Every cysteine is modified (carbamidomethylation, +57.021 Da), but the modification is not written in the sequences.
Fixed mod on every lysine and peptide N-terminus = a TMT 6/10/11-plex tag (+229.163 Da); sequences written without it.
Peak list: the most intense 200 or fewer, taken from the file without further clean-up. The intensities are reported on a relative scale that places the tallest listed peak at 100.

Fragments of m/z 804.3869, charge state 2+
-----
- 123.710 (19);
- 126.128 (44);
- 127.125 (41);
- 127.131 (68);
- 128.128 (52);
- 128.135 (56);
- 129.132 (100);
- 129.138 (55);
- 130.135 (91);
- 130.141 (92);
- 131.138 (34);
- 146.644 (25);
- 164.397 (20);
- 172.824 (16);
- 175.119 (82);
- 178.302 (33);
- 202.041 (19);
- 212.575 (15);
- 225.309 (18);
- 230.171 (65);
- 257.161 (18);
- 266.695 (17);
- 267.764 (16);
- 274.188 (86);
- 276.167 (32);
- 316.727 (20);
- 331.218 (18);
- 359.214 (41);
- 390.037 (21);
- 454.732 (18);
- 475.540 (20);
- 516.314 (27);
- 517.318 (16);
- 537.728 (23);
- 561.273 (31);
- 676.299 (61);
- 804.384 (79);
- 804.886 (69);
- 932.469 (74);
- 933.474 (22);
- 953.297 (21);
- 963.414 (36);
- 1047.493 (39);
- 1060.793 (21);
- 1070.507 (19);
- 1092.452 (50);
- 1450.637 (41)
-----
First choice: ESDDGTEELEVR (99%)
Calculated mass: 1606.7525 Da | Error: +4.2 ppm | Source protein: Gephyrin (Gphn, Q8BUV3) | Protein positions: 468-479 | Organism: Mus musculus | Observed mass: 1606.759 Da
Fragment annotation:
m/z 175.119: y1 +R
m/z 274.188: y2 +V
m/z 516.314: y4 +LE
m/z 932.469: y8
m/z 1047.493: y9 +D
m/z 359.214: b1 +E
m/z 561.273: b3 +SD
m/z 676.299: b4 +D
m/z 963.414: b7 +GTE
m/z 1092.452: b8 +E
m/z 257.161: y2-NH3
m/z 331.218: a1
m/z 804.384: precursor++
m/z 230.171: whole tag
m/z 126.128: tag reporter
m/z 127.125: tag reporter
m/z 127.131: tag reporter
m/z 128.128: tag reporter
m/z 128.135: tag reporter
m/z 129.132: tag reporter
m/z 129.138: tag reporter
m/z 130.135: tag reporter
m/z 130.141: tag reporter
m/z 131.138: tag reporter
m/z 517.318: y4 13C
m/z 804.886: precursor++ 13C
m/z 933.474: y8 13C

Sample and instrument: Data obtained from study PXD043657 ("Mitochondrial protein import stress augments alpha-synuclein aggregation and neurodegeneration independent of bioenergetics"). The sample derives from Mus musculus. Sample details: material: spinal cord, Triton X-100 insoluble fraction; extract: 0.5% Triton X-100 insoluble fraction. The enzyme used for digestion was trypsin. The instrument in this experiment was Orbitrap Fusion Lumos.